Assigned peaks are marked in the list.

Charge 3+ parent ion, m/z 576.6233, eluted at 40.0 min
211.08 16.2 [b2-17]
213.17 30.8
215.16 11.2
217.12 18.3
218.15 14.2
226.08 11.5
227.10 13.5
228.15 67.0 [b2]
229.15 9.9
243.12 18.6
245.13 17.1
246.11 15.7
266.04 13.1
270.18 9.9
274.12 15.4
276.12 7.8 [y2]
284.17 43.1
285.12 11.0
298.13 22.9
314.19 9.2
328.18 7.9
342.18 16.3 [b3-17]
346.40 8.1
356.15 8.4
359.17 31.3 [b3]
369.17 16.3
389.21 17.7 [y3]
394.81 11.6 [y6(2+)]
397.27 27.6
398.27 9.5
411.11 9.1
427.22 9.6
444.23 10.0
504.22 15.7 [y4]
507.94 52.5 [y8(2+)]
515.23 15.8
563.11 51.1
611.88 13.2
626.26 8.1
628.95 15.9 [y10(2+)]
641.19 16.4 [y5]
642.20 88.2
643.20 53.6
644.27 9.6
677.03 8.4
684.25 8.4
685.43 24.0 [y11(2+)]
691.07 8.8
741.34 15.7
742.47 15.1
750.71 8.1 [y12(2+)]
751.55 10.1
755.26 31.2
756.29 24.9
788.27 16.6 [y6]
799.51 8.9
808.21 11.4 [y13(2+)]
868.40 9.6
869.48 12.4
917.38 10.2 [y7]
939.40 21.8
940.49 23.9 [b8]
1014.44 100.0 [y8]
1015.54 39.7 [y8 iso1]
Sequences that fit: {"INMLNQPEFHDITR": "very high"}
Calculated mass: 1726.8461 Da
Explained intensity: 38%
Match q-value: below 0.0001
From protein: Heat-inducible transcription repressor HrcA (hrcA, P25499)
Protein positions: 238-251
Protein's organism: Bacillus subtilis
Residues the ladder does not order: N5-Q6, T13-R14

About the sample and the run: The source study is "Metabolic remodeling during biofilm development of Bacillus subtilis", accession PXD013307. Sample origin: Bacillus subtilis subsp. subtilis NCIB 3610 = ATCC 6051 = DSM 10. The digesting enzyme was trypsin. Fragmentation was carried out by HCD. Fragment masses are of low resolution, good to about 0.5 m/z.